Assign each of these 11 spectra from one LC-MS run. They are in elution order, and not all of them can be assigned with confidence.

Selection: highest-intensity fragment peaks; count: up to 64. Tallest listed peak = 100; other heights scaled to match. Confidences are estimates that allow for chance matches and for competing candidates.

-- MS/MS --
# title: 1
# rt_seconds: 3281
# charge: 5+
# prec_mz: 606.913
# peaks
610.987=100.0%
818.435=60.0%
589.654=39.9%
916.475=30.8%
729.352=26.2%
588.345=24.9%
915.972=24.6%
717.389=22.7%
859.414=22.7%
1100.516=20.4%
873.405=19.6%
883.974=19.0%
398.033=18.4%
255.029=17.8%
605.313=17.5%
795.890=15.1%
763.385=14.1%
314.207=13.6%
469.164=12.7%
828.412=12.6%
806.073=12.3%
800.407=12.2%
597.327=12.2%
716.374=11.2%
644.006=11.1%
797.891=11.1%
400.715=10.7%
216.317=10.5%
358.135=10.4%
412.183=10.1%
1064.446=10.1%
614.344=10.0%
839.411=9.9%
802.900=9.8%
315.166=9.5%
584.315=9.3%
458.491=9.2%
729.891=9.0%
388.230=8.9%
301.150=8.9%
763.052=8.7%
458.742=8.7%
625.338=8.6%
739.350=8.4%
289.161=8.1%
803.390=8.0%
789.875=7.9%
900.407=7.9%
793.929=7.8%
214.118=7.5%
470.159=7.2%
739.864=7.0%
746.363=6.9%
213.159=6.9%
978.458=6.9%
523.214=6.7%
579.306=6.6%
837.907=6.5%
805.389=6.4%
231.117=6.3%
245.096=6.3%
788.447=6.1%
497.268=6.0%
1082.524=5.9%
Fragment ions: no assignments
Peptide call: not identified

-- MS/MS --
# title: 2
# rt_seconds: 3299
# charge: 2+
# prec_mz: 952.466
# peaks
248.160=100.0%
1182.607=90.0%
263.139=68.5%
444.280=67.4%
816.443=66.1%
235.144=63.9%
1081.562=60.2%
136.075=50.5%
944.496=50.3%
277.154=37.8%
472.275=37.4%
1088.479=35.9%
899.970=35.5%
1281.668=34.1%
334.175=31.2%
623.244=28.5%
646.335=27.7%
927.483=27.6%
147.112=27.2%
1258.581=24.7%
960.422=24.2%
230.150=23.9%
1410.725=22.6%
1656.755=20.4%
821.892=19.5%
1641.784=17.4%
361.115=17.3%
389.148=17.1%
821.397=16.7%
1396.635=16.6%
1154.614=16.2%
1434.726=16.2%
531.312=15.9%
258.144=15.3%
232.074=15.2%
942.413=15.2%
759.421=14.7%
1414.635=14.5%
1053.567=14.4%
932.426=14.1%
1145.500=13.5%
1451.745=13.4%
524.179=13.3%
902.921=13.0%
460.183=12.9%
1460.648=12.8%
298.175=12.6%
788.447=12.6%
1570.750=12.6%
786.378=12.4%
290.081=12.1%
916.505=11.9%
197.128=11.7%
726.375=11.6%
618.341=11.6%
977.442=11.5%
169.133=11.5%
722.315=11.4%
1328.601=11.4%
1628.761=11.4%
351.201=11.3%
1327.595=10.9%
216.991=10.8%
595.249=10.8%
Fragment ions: [(147.112, "y1"), (248.160, "y2"), (444.280, "y4"), (531.312, "y5"), (646.335, "y6"), (759.421, "y7"), (816.443, "y8"), (944.496, "y9"), (1081.562, "y10"), (1182.607, "y11"), (1281.668, "y12"), (1410.725, "y13"), (1570.750, "y14"), (1641.784, "y15"), (821.397, "y15 2+"), (902.921, "y16 2+"), (263.139, "b2"), (334.175, "b3"), (623.244, "b5"), (722.315, "b6"), (960.422, "b8"), (1088.479, "b9"), (1145.500, "b10"), (1258.581, "b11"), (1460.648, "b13"), (1656.755, "b15"), (230.150, "y2-H2O"), (927.483, "y9-NH3"), (942.413, "b8-H2O"), (235.144, "a2"), (595.249, "a5"), (932.426, "a8"), (1628.761, "a15"), (169.133, "internal PV-CO"), (197.128, "internal PV"), (232.074, "internal AC[Carbamidomethyl]"), (290.081, "internal C[Carbamidomethyl]E"), (298.175, "internal PVT"), (361.115, "internal AC[Carbamidomethyl]E"), (389.148, "internal C[Carbamidomethyl]EV"), (460.183, "internal AC[Carbamidomethyl]EV"), (524.179, "internal YAC[Carbamidomethyl]E"), (136.075, "imm(Y)"), (821.892, "y15 2+ isotope")]
Peptide call: VYAC[Carbamidomethyl]EVTHQGLS[Formyl]SPVTK
Chance of being right: 75%
Lower-ranked matches: VYAC[Carbamidomethyl]EVTHQGLSS[Formyl]PVTK (10%)
These differ only in where the modification sits.

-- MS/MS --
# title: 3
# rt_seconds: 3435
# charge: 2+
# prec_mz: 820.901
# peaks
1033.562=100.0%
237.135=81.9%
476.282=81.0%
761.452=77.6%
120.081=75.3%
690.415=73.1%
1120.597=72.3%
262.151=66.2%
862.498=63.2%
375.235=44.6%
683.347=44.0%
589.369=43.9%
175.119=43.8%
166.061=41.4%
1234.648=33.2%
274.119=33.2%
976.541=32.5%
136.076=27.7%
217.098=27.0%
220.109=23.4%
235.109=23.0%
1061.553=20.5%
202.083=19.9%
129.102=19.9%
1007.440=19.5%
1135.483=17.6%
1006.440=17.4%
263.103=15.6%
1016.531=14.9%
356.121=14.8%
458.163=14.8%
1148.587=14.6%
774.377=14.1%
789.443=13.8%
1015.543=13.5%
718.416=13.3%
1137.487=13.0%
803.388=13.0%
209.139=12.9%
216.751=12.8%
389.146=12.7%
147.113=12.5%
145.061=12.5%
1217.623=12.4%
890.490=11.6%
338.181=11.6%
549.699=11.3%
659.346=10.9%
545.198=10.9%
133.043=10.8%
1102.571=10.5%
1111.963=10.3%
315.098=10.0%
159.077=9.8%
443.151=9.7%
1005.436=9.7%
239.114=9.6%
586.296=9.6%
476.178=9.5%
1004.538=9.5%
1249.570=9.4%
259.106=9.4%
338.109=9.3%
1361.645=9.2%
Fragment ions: [(175.119, "y1"), (262.151, "y2"), (375.235, "y3"), (476.282, "y4"), (589.369, "y5"), (690.415, "y6"), (761.452, "y7"), (862.498, "y8"), (976.541, "y9"), (1033.562, "y10"), (1120.597, "y11"), (1234.648, "y12"), (235.109, "b2"), (1015.543, "y10-H2O"), (1016.531, "y10-NH3"), (1102.571, "y11-H2O"), (1217.623, "y12-NH3"), (217.098, "b2-H2O"), (274.119, "b3-H2O"), (389.146, "b4-H2O"), (1361.645, "b14-H2O"), (145.061, "internal SG"), (202.083, "internal NS"), (259.106, "internal NSG"), (120.081, "imm(F)")]
Peptide call: FSGS[Formyl]NSGNTATLTISR
Chance of being right: 90%
Elemental formula: C67H109N21O27 | Share of listed intensity explained: 61%

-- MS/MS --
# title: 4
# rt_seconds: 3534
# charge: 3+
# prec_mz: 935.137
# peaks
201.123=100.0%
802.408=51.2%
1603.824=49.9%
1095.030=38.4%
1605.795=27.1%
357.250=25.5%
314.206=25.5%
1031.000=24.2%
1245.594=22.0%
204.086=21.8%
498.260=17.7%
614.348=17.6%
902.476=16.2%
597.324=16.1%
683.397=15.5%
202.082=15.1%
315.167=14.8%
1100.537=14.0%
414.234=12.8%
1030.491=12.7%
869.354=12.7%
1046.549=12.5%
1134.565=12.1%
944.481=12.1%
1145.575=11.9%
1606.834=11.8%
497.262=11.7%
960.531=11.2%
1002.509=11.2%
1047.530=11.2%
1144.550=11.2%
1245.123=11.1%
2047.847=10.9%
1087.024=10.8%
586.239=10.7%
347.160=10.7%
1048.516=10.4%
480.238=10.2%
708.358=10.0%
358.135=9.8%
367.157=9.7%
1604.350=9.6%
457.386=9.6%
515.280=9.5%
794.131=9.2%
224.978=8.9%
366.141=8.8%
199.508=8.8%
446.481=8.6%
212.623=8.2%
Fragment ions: no assignments
Peptide call: no reliable match

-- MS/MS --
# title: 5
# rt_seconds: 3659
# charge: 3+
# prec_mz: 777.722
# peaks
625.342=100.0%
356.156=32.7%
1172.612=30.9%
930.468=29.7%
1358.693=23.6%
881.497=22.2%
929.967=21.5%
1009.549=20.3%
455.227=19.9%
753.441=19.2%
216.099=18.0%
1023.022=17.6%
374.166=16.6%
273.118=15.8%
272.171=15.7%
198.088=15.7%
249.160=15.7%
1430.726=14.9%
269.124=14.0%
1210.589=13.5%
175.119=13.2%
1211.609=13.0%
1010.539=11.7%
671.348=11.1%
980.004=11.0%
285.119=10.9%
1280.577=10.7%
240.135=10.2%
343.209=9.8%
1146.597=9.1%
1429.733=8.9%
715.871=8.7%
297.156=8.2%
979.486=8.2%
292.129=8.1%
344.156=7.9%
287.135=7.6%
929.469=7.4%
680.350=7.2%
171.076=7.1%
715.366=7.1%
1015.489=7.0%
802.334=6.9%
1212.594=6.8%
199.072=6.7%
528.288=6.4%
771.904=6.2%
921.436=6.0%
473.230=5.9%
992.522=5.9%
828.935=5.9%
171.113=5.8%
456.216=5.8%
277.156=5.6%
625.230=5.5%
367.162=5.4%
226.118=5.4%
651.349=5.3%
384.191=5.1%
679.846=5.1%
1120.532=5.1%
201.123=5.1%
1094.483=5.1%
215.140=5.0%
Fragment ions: [(175.119, "y1"), (272.171, "y2"), (343.209, "y3"), (528.288, "y5"), (625.342, "y6"), (753.441, "y7"), (881.497, "y8"), (1009.549, "y9"), (1172.612, "y10"), (1358.693, "y11"), (679.846, "y11 2+"), (1429.733, "y12"), (715.366, "y12 2+"), (771.904, "y13 2+"), (828.935, "y14 2+"), (929.967, "y16 2+"), (979.486, "y17 2+"), (1023.022, "y18 2+"), (287.135, "b3"), (374.166, "b4"), (473.230, "b5"), (992.522, "y9-NH3"), (671.348, "y11-NH3 2+"), (921.436, "y16-NH3 2+"), (269.124, "b3-H2O"), (356.156, "b4-H2O"), (455.227, "b5-H2O"), (456.216, "b5-NH3"), (198.088, "internal SQ-H2O"), (216.099, "internal SQ"), (292.129, "internal YQ"), (297.156, "internal QAP"), (680.350, "y11 2+ isotope"), (715.871, "y12 2+ isotope"), (930.468, "y16 2+ isotope"), (1430.726, "y12 isotope")]
Peptide call: ASQSVS[Formyl]SNLAWYQQKPGQAPR
Chance of being right: 45%
Lower-ranked matches: ASQSVSS[Formyl]NLAWYQQKPGQAPR (45%)
These differ only in where the modification sits.

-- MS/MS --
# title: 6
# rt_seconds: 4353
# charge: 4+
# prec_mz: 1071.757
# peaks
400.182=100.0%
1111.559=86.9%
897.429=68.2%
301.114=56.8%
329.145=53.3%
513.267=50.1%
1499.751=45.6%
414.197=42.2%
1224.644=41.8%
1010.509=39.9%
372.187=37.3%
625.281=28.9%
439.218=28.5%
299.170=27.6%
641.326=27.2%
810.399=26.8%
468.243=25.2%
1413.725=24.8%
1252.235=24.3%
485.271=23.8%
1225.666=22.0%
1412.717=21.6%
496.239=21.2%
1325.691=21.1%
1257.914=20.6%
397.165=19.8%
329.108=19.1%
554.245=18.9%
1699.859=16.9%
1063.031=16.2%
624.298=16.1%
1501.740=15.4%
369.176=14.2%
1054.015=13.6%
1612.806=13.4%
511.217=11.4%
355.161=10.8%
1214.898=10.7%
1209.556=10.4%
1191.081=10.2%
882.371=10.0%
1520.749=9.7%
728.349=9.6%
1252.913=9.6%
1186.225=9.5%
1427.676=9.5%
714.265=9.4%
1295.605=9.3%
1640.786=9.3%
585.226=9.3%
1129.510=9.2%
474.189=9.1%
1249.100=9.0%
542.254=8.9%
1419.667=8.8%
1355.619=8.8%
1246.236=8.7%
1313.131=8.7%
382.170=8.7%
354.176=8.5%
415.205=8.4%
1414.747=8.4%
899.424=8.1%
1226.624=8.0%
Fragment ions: [(439.218, "y3"), (554.245, "y4"), (625.281, "y5"), (1413.725, "y12"), (1249.100, "y22 2+"), (1313.131, "y23 2+"), (1186.225, "y32 3+"), (1257.914, "y34 3+"), (1295.605, "y35 3+"), (329.145, "b3"), (400.182, "b4"), (513.267, "b5"), (641.326, "b6"), (728.349, "b7"), (899.424, "b9"), (1419.667, "y25-NH3 2+"), (1640.786, "y29-H2O 2+"), (382.170, "b4-H2O"), (496.239, "b5-NH3"), (624.298, "b6-NH3"), (372.187, "a4"), (485.271, "a5"), (299.170, "internal NAL"), (301.114, "internal DNA"), (414.197, "internal DNAL")]
Peptide call: VDNALQSGNSQESVTEQDSKDSTYSLSSTLTLSK[Carboxymethyl]ADYEK
Chance of being right: 30%

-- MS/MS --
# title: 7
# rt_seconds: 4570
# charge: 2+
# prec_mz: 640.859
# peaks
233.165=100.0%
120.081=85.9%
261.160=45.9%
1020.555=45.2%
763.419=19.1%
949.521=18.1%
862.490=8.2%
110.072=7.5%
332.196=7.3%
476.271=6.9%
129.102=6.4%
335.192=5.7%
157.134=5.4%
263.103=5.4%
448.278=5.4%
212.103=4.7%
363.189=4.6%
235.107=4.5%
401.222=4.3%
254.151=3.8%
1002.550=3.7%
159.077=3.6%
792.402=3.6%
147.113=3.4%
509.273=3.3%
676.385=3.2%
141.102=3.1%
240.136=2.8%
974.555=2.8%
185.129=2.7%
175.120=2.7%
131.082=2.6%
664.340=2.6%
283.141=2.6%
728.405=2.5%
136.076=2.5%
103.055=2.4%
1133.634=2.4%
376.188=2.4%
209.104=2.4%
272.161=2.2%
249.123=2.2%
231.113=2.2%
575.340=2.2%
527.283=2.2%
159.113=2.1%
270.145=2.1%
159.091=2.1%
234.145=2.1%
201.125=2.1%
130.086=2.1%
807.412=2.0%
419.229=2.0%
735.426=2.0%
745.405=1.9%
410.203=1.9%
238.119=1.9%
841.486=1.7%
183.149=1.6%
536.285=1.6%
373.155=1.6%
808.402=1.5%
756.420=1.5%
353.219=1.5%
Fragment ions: [(147.113, "y1"), (234.145, "y2"), (363.189, "y3"), (476.271, "y4"), (575.340, "y5"), (676.385, "y6"), (763.419, "y7"), (862.490, "y8"), (949.521, "y9"), (1020.555, "y10"), (1133.634, "y11"), (261.160, "b2"), (332.196, "b3"), (419.229, "b4"), (129.102, "y1-H2O"), (130.086, "y1-NH3"), (745.405, "y7-H2O"), (1002.550, "y10-H2O"), (401.222, "b4-H2O"), (233.165, "a2"), (131.082, "internal AS-CO"), (157.134, "internal LA-CO"), (159.077, "internal AS"), (185.129, "internal LA"), (201.125, "internal TV"), (254.151, "internal LAS-H2O"), (272.161, "internal LAS"), (120.081, "imm(F)")]
Peptide call: FLASVSTVLT[Formyl]SK
Chance of being right: 75%
Lower-ranked matches: FLASVSTVLTS[Formyl]K (5%)
These differ only in where the modification sits.

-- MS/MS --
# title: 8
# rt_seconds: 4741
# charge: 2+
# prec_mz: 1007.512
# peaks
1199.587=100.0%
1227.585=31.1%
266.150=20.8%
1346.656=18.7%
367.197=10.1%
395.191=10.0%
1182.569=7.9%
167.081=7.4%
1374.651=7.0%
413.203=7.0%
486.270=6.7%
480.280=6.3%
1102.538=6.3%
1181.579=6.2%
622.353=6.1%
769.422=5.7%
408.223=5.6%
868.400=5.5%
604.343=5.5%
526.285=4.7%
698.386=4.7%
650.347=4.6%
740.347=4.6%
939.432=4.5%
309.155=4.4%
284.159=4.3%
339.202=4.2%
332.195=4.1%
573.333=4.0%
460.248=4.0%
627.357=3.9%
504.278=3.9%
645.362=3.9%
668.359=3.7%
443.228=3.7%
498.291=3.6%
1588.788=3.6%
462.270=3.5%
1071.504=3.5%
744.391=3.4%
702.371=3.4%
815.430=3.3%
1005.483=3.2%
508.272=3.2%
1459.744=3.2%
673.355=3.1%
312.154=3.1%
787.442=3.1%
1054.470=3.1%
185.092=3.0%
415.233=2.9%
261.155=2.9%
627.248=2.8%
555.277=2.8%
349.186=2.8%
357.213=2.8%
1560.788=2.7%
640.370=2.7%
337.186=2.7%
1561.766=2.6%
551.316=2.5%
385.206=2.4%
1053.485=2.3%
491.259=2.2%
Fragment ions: [(261.155, "y2"), (332.195, "y3"), (460.248, "y4"), (573.333, "y5"), (702.371, "y6"), (1005.483, "y9"), (1102.538, "y10"), (1199.587, "y11"), (1346.656, "y12"), (1459.744, "y13"), (1588.788, "y14"), (555.277, "b6"), (668.359, "b7"), (815.430, "b8"), (443.228, "y4-NH3"), (1181.579, "y11-H2O"), (1182.569, "y11-NH3"), (309.155, "b4-H2O"), (408.223, "b5-H2O"), (650.347, "b7-H2O"), (640.370, "a7"), (167.081, "internal PS-H2O"), (185.092, "internal PS"), (266.150, "internal PSV-H2O"), (284.159, "internal PSV"), (413.203, "internal PSVT[Formyl]"), (526.285, "internal PSVT[Formyl]L"), (673.355, "internal PSVT[Formyl]LF")]
Peptide call: AAPSVT[Formyl]LFPPSSEELQANK
Chance of being right: 60%
Lower-ranked matches: [Formyl]-AAPSVTLFPPSSEELQANK (20%); AAPS[Formyl]VTLFPPSSEELQANK (10%)
These differ only in where the modification sits.

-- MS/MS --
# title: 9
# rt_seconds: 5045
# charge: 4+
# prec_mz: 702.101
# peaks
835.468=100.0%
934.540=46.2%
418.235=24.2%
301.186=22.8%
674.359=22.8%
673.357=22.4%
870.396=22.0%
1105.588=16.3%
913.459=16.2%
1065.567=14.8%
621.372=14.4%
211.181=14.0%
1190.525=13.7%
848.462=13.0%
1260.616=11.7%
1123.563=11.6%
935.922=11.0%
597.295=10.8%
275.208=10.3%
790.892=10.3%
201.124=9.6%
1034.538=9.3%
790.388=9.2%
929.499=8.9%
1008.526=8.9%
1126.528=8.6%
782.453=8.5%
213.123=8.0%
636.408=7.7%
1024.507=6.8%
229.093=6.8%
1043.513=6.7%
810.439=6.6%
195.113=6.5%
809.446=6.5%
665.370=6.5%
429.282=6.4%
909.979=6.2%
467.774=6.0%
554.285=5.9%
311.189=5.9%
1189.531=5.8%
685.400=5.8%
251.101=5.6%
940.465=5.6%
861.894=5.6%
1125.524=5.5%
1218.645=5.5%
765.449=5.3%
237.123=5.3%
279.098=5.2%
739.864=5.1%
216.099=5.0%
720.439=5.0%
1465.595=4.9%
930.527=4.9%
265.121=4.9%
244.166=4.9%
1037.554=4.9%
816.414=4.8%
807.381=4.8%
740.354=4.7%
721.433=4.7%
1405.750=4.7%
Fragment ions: [(301.186, "y3"), (429.282, "y4"), (685.400, "y6"), (848.462, "y7"), (1034.538, "y8"), (1105.588, "y9"), (1218.645, "y10"), (201.124, "b2")]
Peptide call: VTISC[Carbamidomethyl]RM[Oxidation]SQGISSYLAWYQQKPGK picked at isotope +1
Chance of being right: 80%
Lower-ranked matches: VTISC[Carbamidomethyl]RM[Oxidation]SQ[Deamidated]GISSYLAWYQQKPGK (5%)
Deamidation and a 13C precursor both add about 1 Da.
Protein match: Immunoglobulin kappa variable 1D-8 (IGKV1D-8, A0A087WSZ0) | Position in protein: 41-64

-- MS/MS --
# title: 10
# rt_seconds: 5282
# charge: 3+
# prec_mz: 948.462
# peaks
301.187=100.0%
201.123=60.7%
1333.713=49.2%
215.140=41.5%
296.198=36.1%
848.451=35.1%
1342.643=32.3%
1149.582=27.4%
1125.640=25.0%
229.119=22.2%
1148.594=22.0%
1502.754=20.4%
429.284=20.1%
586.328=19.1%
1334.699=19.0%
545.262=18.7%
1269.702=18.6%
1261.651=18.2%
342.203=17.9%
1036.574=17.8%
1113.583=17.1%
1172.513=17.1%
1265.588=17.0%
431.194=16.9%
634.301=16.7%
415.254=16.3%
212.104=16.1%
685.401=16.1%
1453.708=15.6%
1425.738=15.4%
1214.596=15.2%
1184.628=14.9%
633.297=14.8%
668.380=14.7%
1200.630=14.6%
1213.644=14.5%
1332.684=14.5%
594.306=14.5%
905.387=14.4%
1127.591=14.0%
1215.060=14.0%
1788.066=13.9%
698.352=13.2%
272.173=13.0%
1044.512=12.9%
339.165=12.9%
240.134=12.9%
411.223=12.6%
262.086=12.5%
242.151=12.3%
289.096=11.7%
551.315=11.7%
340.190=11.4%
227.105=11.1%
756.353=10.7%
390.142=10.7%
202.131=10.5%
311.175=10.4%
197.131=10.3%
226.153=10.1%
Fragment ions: [(301.187, "y3"), (429.284, "y4"), (685.401, "y6"), (848.451, "y7"), (1148.594, "y9"), (1261.651, "y10"), (1215.060, "y20 2+"), (1265.588, "y21 2+"), (201.123, "b2"), (415.254, "b4"), (668.380, "y6-NH3"), (296.198, "b3-H2O"), (390.142, "internal TC[Carbamidomethyl]Q")]
Peptide call: VTITC[Carbamidomethyl]QASQDISN[Deamidated]YLNWYQQKPGK
Chance of being right: 30%
Lower-ranked matches: VTITC[Carbamidomethyl]Q[Deamidated]ASQDISNYLNWYQQKPGK (20%); VTITC[Carbamidomethyl]QASQ[Deamidated]DISNYLNWYQQKPGK (20%); VTITC[Carbamidomethyl]QASQDISNYLN[Deamidated]WYQQKPGK (10%)
These differ only in where the modification sits.
Protein match: Immunoglobulin kappa variable 1-33 (IGKV1-33, P01594) | Position in protein: 41-64

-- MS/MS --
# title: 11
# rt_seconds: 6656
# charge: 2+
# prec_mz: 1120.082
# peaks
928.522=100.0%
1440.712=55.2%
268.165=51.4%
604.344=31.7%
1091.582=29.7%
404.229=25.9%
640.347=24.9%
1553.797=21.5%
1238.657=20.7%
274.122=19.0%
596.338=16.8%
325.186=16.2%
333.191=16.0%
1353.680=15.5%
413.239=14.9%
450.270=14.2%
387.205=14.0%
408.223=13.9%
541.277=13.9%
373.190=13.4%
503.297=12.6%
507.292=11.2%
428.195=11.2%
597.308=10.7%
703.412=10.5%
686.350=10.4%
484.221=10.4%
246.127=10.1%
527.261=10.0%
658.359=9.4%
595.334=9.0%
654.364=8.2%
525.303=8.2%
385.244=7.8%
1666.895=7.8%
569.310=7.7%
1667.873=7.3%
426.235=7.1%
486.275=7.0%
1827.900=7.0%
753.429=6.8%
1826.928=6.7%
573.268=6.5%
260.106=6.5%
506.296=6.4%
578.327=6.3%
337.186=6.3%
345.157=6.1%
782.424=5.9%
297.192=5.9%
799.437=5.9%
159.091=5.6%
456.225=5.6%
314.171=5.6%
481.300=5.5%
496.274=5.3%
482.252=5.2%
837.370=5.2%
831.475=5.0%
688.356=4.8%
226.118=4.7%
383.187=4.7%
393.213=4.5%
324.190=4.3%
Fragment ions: [(333.191, "y2"), (404.229, "y3"), (503.297, "y4"), (604.344, "y5"), (703.412, "y6"), (831.475, "y8"), (928.522, "y9"), (1091.582, "y10"), (1238.657, "y11"), (1353.680, "y12"), (1440.712, "y13"), (1553.797, "y14"), (1666.895, "y15"), (1826.928, "y16"), (314.171, "b3"), (413.239, "b4"), (573.268, "b5"), (686.350, "b6"), (799.437, "b7"), (387.205, "y3-NH3"), (486.275, "y4-NH3"), (385.244, "a4"), (658.359, "a6"), (226.118, "internal PGA"), (246.127, "internal C[Carbamidomethyl]L-CO"), (260.106, "internal VC[Carbamidomethyl]"), (274.122, "internal C[Carbamidomethyl]L"), (325.186, "internal PGAV"), (373.190, "internal LVC[Carbamidomethyl]"), (426.235, "internal PGAVT"), (525.303, "internal PGAVTV"), (159.091, "imm(W)")]
Peptide call: [Formyl]-ATLVC[Carbamidomethyl]LISDFYPGAVTVAWK
Chance of being right: 40%
Lower-ranked matches: AT[Formyl]LVC[Carbamidomethyl]LISDFYPGAVTVAWK (40%)
These differ only in where the modification sits.

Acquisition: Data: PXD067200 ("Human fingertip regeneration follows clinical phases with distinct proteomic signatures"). The sample was obtained from Homo sapiens. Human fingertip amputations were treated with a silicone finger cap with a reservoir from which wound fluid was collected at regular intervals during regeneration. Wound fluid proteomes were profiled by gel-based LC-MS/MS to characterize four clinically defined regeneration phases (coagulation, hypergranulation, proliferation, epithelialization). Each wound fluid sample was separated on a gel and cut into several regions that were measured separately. Recorded for this sample: material: wound fluid; clinical group: fingertip amputation wound; treatment: silicone finger cap. Protease: trypsin. Spectra were acquired on Q Exactive HF.